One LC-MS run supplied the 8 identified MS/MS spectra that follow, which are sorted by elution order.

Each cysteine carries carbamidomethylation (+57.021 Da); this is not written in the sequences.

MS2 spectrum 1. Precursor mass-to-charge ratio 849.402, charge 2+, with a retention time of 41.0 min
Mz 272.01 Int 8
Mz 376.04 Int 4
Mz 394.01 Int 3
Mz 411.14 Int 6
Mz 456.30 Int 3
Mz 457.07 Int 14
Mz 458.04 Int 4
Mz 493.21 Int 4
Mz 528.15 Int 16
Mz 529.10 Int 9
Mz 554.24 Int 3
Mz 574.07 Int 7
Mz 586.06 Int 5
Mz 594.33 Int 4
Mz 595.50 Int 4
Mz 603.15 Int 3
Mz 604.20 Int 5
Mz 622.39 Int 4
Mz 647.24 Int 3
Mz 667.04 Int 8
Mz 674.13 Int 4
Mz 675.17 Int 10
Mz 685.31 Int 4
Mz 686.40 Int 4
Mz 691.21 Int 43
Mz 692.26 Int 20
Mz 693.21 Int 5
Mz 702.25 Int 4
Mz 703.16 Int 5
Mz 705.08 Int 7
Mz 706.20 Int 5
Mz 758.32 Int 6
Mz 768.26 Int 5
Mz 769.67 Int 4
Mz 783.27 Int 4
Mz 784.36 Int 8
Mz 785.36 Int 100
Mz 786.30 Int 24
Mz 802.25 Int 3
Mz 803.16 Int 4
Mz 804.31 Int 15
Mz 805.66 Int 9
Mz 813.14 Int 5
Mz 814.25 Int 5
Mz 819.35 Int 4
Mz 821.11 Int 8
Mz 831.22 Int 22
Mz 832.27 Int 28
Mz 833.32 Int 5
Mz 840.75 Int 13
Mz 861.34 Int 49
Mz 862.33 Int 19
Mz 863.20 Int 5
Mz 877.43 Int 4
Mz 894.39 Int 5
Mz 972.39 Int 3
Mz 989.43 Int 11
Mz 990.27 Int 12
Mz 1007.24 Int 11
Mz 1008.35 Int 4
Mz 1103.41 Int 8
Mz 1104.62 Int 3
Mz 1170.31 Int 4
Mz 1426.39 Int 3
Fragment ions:
272.01,y2 +PR
457.07,y4 +GQ
528.15,y5 +A
691.21,y6 +Y
804.31,y7 +I
861.34,y8 +G
989.43,y9 +K
1103.41,y10 +N
667.04,y12²⁺ +DN
805.66,y14²⁺ +YD
1007.24,b9
1170.31,b10 +Y
1426.39,b13 +AGQ
674.13,y6-NH3
972.39,y9-NH3
990.27,b9-NH3
458.04,y4+i
692.26,y6+i
862.33,y8+i
1008.35,b9+i
Possible identities:
1. SYDDNNKGIYAGQPR (almost certain)
Molecular formula: C72H108N22O26
Calculated mass: 1696.7805 Da
Matched intensity: 41%
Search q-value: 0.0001
Protein: Fe(3+) dicitrate transport protein FecA (fecA, P13036)

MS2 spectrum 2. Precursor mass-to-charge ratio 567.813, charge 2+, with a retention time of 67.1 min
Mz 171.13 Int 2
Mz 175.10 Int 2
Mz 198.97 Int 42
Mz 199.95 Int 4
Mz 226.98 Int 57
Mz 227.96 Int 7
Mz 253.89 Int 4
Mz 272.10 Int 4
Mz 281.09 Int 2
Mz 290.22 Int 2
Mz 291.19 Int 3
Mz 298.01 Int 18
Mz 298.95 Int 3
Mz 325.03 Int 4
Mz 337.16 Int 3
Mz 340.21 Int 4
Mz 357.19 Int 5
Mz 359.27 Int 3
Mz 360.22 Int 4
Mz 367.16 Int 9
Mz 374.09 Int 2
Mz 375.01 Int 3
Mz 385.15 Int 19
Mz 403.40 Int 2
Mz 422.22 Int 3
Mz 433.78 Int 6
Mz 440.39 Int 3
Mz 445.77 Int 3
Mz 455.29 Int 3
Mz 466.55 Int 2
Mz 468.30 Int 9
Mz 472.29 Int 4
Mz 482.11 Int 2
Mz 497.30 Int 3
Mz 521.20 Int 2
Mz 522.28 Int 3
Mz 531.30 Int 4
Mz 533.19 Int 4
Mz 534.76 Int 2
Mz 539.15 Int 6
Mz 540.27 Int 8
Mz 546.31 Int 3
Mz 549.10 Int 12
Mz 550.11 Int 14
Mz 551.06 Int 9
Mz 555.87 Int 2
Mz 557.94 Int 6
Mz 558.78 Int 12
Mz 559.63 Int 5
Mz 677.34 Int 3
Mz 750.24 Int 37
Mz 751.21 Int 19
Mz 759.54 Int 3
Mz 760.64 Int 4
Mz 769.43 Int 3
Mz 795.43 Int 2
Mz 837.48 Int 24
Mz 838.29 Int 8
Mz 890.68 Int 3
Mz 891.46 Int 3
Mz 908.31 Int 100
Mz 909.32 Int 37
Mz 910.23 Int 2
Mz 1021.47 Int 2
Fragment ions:
175.10,y1 +R
750.24,y6
837.48,y7 +S
908.31,y8 +A
1021.47,y9 +I
226.98,b2 +II
298.01,b3 +A
385.15,b4 +S
482.11,b5 +P
521.20,y4-NH3
367.16,b4-H2O
198.97,a2
558.78,precursor-H2O²⁺
751.21,y6+i
838.29,y7+i
909.32,y8+i
Possible identities:
1. IIASPDYISR (almost certain)
Molecular formula: C51H83N13O16
Calculated mass: 1133.6081 Da
Matched intensity: 66%
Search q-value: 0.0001
Protein: Uncharacterized HTH-type transcriptional regulator YafC (yafC, P30864)

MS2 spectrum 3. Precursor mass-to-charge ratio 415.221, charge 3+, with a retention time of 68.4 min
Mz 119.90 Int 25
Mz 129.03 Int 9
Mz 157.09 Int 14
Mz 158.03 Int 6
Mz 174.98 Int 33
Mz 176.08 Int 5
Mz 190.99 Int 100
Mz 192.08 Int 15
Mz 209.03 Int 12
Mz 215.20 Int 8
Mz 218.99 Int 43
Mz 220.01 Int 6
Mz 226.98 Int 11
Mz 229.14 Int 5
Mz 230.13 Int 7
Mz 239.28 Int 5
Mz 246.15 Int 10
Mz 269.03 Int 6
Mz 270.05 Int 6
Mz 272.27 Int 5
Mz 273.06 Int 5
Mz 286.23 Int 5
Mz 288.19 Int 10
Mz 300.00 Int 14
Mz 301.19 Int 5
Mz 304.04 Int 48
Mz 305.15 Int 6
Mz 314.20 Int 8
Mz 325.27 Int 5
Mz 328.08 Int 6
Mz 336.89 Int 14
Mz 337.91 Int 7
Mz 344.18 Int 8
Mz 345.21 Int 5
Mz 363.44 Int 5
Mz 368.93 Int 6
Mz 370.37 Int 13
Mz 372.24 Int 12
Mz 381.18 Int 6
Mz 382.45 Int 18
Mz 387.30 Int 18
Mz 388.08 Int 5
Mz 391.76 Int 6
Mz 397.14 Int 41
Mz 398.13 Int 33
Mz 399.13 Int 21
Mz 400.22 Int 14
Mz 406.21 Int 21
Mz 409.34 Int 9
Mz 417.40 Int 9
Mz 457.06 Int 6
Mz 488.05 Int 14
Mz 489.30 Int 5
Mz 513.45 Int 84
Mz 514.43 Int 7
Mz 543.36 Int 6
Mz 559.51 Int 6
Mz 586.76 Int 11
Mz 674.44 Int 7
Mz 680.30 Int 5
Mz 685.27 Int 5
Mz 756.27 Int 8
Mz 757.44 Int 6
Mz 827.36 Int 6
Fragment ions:
174.98,y1 +R
304.04,y2 +E
209.03,y3²⁺ +L
488.05,y4 +A
513.45,y9²⁺
586.76,y10²⁺ +F
218.99,b2 +AF
457.06,b4 +TH
685.27,b6 +ID
756.27,b7 +A
827.36,b8 +A
157.09,y1-H2O
190.99,a2
409.34,precursor-H2O³⁺
119.90,immonium F
Possible identities:
1. AFTHIDAALER (almost certain)
Molecular formula: C55H86N16O17
Calculated mass: 1242.6357 Da
Matched intensity: 47%
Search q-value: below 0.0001
Protein: Inner membrane protein YccS (yccS, P75870)

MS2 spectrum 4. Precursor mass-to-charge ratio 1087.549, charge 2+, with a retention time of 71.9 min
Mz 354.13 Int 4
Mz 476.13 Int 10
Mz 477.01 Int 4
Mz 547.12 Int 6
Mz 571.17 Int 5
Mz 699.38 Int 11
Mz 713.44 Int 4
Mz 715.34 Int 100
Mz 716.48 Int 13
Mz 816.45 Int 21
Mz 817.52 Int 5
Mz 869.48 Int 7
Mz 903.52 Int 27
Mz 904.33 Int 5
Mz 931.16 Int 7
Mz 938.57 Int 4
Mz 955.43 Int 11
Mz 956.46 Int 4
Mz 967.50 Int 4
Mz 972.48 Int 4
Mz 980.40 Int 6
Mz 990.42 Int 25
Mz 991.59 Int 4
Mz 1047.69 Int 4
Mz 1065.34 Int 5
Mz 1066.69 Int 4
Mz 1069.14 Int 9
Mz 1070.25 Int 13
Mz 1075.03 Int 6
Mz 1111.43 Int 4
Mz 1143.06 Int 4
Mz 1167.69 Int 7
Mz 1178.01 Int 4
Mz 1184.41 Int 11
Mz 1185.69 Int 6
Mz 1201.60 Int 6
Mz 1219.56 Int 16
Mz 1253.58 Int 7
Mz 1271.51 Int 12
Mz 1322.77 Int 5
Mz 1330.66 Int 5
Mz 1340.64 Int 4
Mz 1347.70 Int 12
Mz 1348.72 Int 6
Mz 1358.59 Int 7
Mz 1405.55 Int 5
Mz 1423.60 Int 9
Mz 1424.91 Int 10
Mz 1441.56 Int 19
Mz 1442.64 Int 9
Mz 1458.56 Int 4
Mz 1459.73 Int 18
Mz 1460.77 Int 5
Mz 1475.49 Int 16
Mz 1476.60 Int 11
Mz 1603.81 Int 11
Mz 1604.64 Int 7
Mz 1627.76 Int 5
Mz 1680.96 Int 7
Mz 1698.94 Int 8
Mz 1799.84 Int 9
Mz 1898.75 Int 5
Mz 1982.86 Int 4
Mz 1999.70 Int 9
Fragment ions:
476.13,y4
547.12,y5 +A
715.34,y7 +PA
816.45,y8 +T
903.52,y9 +S
990.42,y10 +S
1219.56,y12 +QT
1347.70,y13 +Q
1475.49,y14 +Q
1603.81,y15 +Q
931.16,y17²⁺ +AW
571.17,b5
699.38,b6 +Q
955.43,b8 +QQ
1184.41,b10 +QT
1271.51,b11 +S
1358.59,b12 +S
1459.73,b13 +T
1627.76,b15 +PA
1698.94,b16 +A
1799.84,b17 +T
1898.75,b18 +V
1999.70,b19 +T
972.48,y10-H2O
1201.60,y12-H2O
1458.56,y14-NH3
938.57,b8-NH3
1065.34,b9-H2O
1167.69,b10-NH3
1253.58,b11-H2O
1340.64,b12-H2O
1441.56,b13-H2O
1680.96,b16-H2O
1982.86,b19-NH3
477.01,y4+i
716.48,y7+i
817.52,y8+i
904.33,y9+i
956.46,b8+i
991.59,y10+i
1348.72,y13+i
1460.77,b13+i
1476.60,y14+i
1604.64,y15+i
Possible identities:
1. LEAAWQQQQTSSTPAATVTR (almost certain)
Molecular formula: C92H148N28O33
Calculated mass: 2173.0764 Da
Matched intensity: 80%
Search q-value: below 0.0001
Protein: Transcriptional regulatory protein YpdB (ypdB, P0AE40)

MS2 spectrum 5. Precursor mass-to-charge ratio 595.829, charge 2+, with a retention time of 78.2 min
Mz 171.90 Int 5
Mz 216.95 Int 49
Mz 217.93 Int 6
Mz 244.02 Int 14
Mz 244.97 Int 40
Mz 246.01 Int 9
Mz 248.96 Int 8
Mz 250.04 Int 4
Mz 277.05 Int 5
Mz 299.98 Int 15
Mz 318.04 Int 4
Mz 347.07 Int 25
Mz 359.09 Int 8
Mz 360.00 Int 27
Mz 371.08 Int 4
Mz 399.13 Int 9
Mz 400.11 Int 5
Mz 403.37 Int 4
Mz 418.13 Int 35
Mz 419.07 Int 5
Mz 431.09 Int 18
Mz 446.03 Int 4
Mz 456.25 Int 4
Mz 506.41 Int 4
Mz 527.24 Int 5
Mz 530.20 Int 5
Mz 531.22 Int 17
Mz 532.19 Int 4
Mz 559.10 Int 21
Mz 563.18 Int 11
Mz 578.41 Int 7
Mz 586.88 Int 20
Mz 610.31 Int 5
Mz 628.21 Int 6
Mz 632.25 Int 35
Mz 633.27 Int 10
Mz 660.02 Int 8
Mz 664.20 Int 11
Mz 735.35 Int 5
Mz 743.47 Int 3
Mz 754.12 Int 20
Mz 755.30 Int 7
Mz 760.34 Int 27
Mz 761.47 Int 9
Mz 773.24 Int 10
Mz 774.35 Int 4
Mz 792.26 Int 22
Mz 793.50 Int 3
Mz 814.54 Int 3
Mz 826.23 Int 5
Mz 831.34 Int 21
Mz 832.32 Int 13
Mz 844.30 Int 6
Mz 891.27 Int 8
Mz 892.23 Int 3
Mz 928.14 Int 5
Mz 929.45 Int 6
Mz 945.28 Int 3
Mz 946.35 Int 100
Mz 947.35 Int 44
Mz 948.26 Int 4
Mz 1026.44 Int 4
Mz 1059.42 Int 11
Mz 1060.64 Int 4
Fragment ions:
246.01,y2 +VK
347.07,y3 +T
418.13,y4 +A
531.22,y5 +I
632.25,y6 +T
760.34,y7 +Q
831.34,y8 +A
946.35,y9 +D
1059.42,y10 +L
530.20,y10²⁺
244.97,b2 +ML
360.00,b3 +D
431.09,b4 +A
559.10,b5 +Q
660.02,b6 +T
773.24,b7 +I
844.30,b8 +A
945.28,b9 +T
929.45,y9-NH3
826.23,b8-H2O
1026.44,b10-H2O
216.95,a2
586.88,precursor-H2O²⁺
419.07,y4+i
532.19,y5+i
633.27,y6+i
761.47,y7+i
774.35,b7+i
832.32,y8+i
947.35,y9+i
Possible identities:
1. MLDAQTIATVK (almost certain)
Molecular formula: C51H91N13O17S
Calculated mass: 1189.6377 Da
Matched intensity: 71%
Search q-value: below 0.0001
Protein: Flavohemoprotein (hmp, Q7ABK6)

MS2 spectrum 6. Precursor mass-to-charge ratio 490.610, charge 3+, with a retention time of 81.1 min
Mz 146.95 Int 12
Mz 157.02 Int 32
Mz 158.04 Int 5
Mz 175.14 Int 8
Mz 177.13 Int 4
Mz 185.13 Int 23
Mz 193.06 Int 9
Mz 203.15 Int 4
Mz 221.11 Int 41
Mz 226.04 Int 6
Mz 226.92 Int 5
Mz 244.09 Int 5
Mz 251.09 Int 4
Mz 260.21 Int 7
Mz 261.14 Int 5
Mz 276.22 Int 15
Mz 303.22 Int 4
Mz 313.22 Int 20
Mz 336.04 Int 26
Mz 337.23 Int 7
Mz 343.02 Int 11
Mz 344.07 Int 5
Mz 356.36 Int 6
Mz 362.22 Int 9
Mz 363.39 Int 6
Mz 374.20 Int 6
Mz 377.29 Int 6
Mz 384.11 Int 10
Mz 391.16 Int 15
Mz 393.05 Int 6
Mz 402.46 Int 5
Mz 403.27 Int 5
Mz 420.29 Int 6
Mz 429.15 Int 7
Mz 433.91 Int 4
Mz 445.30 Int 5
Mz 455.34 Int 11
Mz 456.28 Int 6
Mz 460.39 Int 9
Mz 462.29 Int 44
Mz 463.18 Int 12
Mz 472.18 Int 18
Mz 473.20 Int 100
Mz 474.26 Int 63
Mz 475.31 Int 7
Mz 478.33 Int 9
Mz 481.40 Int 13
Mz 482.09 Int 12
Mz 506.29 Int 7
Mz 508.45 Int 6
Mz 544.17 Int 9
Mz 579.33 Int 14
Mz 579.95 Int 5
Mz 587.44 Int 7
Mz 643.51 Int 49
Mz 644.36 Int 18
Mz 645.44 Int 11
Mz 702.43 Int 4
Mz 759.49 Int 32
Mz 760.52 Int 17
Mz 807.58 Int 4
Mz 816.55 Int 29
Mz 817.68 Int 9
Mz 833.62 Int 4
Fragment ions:
175.14,y1 +R
508.45,y8²⁺
544.17,y9²⁺ +A
579.33,y10²⁺ +A
643.51,y11²⁺ +Q
185.13,b2 +AI
313.22,b3 +Q
384.11,b4 +A
455.34,b5 +A
157.02,a2 or y1-H2O
Possible identities:
1. AIQAALDELQKNR (highly likely)
Molecular formula: C62H108N20O21
Calculated mass: 1468.7998 Da
Matched intensity: 21%
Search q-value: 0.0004
Protein: ATP-dependent lipid A-core flippase (msbA, P60753)

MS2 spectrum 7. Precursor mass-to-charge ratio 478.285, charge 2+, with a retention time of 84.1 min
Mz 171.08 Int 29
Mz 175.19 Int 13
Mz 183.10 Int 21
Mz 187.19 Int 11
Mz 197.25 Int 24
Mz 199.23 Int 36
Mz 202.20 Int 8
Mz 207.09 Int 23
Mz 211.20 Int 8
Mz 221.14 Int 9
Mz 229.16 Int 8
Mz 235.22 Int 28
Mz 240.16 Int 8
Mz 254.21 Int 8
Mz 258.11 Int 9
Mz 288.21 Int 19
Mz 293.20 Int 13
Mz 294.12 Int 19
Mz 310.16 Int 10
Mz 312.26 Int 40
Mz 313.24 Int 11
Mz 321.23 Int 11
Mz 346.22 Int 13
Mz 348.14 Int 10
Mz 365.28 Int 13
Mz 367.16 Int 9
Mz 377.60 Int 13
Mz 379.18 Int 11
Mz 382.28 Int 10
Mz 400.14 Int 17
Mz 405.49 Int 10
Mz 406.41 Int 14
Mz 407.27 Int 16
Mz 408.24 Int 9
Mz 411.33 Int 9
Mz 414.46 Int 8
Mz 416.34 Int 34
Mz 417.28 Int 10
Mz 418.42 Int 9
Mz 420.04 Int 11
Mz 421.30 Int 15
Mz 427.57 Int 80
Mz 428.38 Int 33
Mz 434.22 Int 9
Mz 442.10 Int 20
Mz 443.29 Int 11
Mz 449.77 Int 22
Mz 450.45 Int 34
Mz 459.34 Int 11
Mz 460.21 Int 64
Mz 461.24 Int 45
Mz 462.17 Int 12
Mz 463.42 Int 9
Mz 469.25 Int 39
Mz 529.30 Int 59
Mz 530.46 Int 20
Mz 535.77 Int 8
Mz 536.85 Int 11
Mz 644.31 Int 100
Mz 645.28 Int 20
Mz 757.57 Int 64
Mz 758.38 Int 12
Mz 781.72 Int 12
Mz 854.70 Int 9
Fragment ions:
175.19,y1 +R
288.21,y2 +L
416.34,y3 +Q
529.30,y4 +L
644.31,y5 +D
757.57,y6 +L
854.70,y7 +P
199.23,b2 +TP
312.26,b3 +L
294.12,b3-H2O
171.08,a2
469.25,precursor-H2O²⁺
417.28,y3+i
530.46,y4+i
645.28,y5+i
758.38,y6+i
Possible identities:
1. TPLDLQLR (almost certain)
Molecular formula: C42H74N12O13
Calculated mass: 954.5498 Da
Matched intensity: 40%
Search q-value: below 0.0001
Protein: L-lysine 2,3-aminomutase (epmB, P39280)

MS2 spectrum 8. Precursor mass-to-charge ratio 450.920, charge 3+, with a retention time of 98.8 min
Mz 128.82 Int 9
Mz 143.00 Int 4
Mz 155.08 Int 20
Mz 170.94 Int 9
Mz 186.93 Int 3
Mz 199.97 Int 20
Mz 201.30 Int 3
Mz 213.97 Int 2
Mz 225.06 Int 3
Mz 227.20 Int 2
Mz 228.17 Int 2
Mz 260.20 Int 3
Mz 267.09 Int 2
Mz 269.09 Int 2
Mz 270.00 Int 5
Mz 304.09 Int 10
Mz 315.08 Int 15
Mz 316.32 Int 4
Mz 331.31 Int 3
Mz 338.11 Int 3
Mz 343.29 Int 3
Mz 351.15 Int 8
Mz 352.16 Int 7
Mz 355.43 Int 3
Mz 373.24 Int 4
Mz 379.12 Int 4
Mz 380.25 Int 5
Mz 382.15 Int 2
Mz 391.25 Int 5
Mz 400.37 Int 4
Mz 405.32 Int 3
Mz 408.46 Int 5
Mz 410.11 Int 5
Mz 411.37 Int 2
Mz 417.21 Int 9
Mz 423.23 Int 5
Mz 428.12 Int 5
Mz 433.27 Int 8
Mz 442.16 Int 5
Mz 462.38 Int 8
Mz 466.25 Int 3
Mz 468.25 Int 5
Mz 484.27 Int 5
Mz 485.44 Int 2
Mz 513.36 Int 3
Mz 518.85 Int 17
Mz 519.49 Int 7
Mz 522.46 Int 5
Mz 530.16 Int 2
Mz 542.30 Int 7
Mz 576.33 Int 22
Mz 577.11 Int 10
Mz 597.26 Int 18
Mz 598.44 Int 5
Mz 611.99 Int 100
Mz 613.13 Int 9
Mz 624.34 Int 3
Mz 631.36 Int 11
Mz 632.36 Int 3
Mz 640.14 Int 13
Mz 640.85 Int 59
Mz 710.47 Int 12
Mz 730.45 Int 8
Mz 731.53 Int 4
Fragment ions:
260.20,y2 +LK
331.31,y3 +A
468.25,y4 +H
597.26,y5 +E
710.47,y6 +L
518.85,y9²⁺ +INV
576.33,y10²⁺ +D
611.99,y11²⁺ +A
640.85,y12²⁺ +G
128.82,b2 +AG
199.97,b3 +A
315.08,b4 +D
428.12,b5 +I
542.30,b6 +N
631.36,y12-H2O²⁺
598.44,y5+i
Possible identities:
1. AGADINVLEHALK (almost certain)
Molecular formula: C59H99N17O19
Calculated mass: 1349.7303 Da
Matched intensity: 55%
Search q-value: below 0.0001
Protein: tRNA-dihydrouridine(20/20a) synthase (dusA, Q8X5V6)

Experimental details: Sampled organism(s): Escherichia coli. Recorded for this sample: material: cells. Proteins were subjected to digestion with trypsin. Acquisition details: instrument LTQ Orbitrap Elite, fragmentation CID. Fragments were measured at unit resolution, so match them within 0.5 m/z.